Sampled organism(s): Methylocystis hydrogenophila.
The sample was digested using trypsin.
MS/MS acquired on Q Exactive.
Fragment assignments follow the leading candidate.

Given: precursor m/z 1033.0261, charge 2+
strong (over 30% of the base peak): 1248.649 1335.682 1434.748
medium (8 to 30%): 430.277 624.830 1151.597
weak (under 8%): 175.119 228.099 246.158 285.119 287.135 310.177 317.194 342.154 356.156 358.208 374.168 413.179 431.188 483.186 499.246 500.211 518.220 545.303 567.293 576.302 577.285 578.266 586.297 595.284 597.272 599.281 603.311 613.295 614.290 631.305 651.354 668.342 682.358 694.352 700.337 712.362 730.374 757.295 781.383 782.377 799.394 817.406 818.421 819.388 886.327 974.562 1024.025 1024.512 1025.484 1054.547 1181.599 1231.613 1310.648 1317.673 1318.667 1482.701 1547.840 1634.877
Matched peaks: 175.12 (y1+), 228.10 (b3-H2O+), 246.16 (y2+), 285.12 (b4-H2O+), 287.14 (int TGQ), 317.19 (y3+), 374.17 (int STGQ), 413.18 (b5-H2O+), 430.28 (y4+), 431.19 (b5+), 500.21 (b6-H2O+), 518.22 (b6+), 545.30 (y5+), 567.29 (y10-H2O++), 576.30 (y10++), 603.31 (a7+), 613.30 (b7-H2O+), 624.83 (y11++), 631.31 (b7+), 668.34 (y12++), 682.36 (y6+), 712.36 (b8-H2O+), 730.37 (b8+), 799.39 (b9-H2O+), 817.41 (b9+), 1024.03 (precursor-H2O++), 1024.51 (precursor-NH3++), 1054.55 (y9+), 1151.60 (y10+), 1231.61 (y11-NH3+), 1248.65 (y11+), 1317.67 (y12-H2O+), 1318.67 (y12-H2O+ isotope), 1335.68 (y12+), 1434.75 (y13+), 1547.84 (y14+), 1634.88 (y15+)
Likeliest peptide: GSTGQSIVSPPPFQHDLAAR
Probability correct: 0.99
Modifications: none | Formula: C90H141N27O29 | Precursor error: -0.6 ppm | Bonds covered: 13 of 19 | Precursor neutral mass: 2064.038 Da | Order not fixed by the main ion series: G1-Q5, P12-Q14